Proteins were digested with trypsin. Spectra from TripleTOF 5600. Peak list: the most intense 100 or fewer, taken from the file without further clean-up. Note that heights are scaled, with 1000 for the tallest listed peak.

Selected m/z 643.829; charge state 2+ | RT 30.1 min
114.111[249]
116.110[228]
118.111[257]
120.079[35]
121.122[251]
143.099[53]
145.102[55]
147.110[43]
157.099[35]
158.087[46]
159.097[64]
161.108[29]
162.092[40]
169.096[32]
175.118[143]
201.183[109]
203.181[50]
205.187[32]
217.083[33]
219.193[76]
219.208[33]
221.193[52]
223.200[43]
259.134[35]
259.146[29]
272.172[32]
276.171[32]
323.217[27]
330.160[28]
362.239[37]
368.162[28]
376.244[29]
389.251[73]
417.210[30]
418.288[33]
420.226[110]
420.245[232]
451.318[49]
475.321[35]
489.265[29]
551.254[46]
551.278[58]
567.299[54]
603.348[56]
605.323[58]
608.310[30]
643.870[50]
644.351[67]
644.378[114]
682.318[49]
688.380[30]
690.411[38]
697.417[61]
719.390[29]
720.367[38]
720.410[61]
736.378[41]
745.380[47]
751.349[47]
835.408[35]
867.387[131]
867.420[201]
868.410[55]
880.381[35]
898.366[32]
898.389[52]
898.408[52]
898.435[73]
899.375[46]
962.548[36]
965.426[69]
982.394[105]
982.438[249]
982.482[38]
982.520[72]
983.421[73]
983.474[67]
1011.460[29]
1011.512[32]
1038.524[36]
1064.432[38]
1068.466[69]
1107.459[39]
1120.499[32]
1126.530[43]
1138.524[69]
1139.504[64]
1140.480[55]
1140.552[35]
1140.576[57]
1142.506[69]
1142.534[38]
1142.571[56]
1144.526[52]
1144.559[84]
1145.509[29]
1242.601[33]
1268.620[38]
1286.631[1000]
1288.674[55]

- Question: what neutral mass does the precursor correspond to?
  The expression (m/z − 1.00728) × 2 evaluates to 1285.643 Da.

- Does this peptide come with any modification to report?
  Yes, this peptide carries an iTRAQ 8-plex tag on the N-terminus.

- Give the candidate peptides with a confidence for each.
  1. [+304.2054]-DMMSELTR, very high, 99%

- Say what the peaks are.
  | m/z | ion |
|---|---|
| 1286.631 | prec |
| 118.111 | reporter |
| 121.122 | reporter |
| 114.111 | reporter |
| 420.245 | b1 |
| 116.110 | reporter |
| 867.420 | y7 |
| 175.118 | y1 |
| 389.251 | y3 |
| 551.278 | b2 |
| 605.323 | y5 |
| 898.389 | b5 |
| 682.318 | b3 |
| 751.349 | b4-H2O |
| 736.378 | y6 |
| 259.134 | y2-NH3 |
| 880.381 | b5-H2O |
| 276.171 | y2 |
| 1011.460 | b6 |